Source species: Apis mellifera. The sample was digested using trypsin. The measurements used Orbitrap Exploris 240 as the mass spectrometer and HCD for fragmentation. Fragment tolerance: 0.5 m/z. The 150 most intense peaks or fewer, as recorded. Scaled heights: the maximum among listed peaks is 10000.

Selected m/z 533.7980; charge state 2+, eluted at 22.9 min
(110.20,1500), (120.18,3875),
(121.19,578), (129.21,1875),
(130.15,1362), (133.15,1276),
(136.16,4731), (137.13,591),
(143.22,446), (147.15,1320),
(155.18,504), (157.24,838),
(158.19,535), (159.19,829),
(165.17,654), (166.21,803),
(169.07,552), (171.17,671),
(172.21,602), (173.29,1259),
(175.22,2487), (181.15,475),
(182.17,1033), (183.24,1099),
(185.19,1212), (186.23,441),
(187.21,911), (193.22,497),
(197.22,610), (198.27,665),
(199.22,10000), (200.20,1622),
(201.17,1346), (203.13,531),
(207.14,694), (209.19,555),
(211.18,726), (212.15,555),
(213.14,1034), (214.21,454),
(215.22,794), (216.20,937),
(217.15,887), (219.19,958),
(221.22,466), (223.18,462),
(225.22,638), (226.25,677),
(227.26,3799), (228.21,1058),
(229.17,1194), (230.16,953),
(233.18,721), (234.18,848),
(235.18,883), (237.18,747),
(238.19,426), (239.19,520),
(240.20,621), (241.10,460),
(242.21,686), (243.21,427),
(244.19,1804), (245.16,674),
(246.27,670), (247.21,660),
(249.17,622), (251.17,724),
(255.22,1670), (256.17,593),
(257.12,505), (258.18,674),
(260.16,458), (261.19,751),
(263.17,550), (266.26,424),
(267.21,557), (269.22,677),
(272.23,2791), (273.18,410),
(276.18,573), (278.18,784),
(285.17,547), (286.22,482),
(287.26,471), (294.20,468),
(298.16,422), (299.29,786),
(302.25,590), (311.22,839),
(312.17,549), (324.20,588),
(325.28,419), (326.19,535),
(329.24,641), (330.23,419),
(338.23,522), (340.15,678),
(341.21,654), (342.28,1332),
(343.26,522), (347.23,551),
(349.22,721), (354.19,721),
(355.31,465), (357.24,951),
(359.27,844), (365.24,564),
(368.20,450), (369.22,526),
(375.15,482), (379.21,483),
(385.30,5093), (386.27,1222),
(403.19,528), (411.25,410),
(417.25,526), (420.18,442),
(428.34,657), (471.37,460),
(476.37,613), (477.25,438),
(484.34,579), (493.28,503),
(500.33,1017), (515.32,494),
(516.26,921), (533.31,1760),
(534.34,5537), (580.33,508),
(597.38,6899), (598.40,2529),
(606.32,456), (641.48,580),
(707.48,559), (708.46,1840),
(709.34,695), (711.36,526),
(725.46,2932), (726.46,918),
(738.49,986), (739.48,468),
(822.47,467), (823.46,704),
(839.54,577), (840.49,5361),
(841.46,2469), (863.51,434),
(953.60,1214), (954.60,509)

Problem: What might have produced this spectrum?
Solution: LLDQPDLPR
ID confidence: very high
Competing matches: none

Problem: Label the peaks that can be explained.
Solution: 199.22 -> a2, 597.38 -> y5, 840.49 -> y7, 385.30 -> y3, 227.26 -> b2, 725.46 -> y6, 272.23 -> y2, 598.40 -> y5 M+1, 175.22 -> y1, 841.46 -> y7 M+1, 708.46 -> y6-NH3, 255.22 -> y2-NH3, 342.28 -> b3, 386.27 -> y3 M+1, 953.60 -> y8, 500.33 -> y4, 726.46 -> y6 M+1, 157.24 -> y1-H2O, 823.46 -> y7-NH3, 709.34 -> y6-NH3 M+1, 707.48 -> y6-H2O, 209.19 -> b2-H2O, 954.60 -> y8 M+1, 580.33 -> y5-NH3, 822.47 -> y7-H2O

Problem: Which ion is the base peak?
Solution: The annotation at m/z 199.22 is a2, which stands for the first 2 residues (LL), charge 1+, minus CO.

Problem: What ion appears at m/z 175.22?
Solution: m/z 175.22 represents y1, namely the last residue (R), charge 1+.

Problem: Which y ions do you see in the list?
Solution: y1, y2, y3, y4, y5, y6, y7 and y8.

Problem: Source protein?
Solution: Apolipophorins (LOC408961, A0A7M7SQ18), residues 408 to 416.